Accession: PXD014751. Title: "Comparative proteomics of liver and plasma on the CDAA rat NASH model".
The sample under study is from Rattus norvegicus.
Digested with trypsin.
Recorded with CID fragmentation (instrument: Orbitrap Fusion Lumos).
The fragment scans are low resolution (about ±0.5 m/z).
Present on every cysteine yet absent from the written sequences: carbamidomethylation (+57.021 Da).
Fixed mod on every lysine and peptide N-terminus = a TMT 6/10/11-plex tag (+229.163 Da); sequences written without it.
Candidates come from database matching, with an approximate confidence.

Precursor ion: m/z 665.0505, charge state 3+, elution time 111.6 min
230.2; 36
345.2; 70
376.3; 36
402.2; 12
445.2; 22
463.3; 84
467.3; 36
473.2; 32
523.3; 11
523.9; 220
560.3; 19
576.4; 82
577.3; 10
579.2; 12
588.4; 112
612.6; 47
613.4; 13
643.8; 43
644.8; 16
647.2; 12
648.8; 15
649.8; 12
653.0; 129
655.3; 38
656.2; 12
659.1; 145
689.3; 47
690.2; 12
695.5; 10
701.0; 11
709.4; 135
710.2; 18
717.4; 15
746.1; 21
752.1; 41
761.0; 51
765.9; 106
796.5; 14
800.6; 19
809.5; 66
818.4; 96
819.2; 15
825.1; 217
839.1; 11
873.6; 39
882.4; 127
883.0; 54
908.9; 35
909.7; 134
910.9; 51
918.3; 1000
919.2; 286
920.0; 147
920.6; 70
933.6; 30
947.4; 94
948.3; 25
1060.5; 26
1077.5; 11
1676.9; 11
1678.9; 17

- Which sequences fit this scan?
  DGASEEEIKLSK - 99%

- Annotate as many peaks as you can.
  y(5)²⁺ at 523.9, y(11)²⁺ at 825.1, parent-H2O³⁺ at 659.1, b(9)²⁺ at 709.4, y(7)²⁺ at 653.0, y(6)²⁺ at 588.4, b(10)²⁺ at 765.9, b(6) at 818.4, b(7) at 947.4, y(2) at 463.3, y(3) at 576.4, b(1) at 345.2, b(11)²⁺ at 809.5, y(9)²⁺ at 761.0, b(5) at 689.3, y(9)-H2O²⁺ at 752.1, y(1) at 376.3, y(4)²⁺ at 467.3, b(3) at 473.2, y(4) at 933.6, b(8) at 1060.5, b(7) 13C at 948.3, b(4) at 560.3, b(6) 13C at 819.2, b(5) 13C at 690.2, b(2) at 402.2, y(3) 13C at 577.3

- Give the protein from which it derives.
  Liver carboxylesterase B-1 (Q63010), residues 481 to 492; the same sequence is also encoded elsewhere (other genes: 3).

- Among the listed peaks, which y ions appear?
  y1, y2, y3, y4, y5, y6, y7, y9 and y11.